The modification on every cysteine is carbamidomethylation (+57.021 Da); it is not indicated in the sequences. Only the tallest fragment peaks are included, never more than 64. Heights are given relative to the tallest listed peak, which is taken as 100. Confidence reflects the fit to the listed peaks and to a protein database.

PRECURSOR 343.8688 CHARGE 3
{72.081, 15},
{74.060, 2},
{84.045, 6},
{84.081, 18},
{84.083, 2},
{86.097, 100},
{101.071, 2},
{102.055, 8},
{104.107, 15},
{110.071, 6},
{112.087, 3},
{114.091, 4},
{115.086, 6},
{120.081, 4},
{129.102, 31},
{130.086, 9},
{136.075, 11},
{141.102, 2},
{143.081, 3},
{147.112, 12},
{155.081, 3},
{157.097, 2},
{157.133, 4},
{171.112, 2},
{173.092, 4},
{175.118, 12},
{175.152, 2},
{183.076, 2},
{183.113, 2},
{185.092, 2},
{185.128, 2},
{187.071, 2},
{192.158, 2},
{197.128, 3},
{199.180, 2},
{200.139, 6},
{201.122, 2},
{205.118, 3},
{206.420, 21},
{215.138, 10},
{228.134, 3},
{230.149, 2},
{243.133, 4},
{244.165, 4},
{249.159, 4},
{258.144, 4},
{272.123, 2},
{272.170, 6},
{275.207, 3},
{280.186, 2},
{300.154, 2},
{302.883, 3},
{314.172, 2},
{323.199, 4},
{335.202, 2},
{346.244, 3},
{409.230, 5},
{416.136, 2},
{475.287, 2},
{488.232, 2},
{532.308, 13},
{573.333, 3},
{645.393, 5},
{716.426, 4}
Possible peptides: {"LEAALGEAKK": "99%"}
Mods: none
Intensity explained: 62%
Backbone bonds with an ion: 8 of 9
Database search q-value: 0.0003
Neutral mass: 1028.585 Da
Stretches of unproven order: L1-E2
Peak identities: y1 = 147.112 | y1^2 = 74.060 | y2 = 275.207 | y3 = 346.244 | y4 = 475.287 | y5 = 532.308 | y6 = 645.393 | y6^2 = 323.199 | y7 = 716.426 | b2 = 243.133 | b3 = 314.172 | y1-H2O = 129.102 | y1-NH3 = 130.086 | y5-NH3^2 = 258.144 | a2 = 215.138 | AA-CO internal = 115.086 | AA internal = 143.081 | AL-CO internal = 157.133 | LG internal = 171.112 | AL internal = 185.128 | GE internal = 187.071 | AK internal = 200.139 | EAA internal = 272.123 | LGE internal = 300.154 | imm. E-H2O = 84.045 | imm. K-NH3 = 84.081 | imm. L/I = 86.097 | imm. E = 102.055

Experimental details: Species of origin: Mus musculus. Digestion was done with trypsin. Fragmentation by HCD; spectra measured on Q Exactive.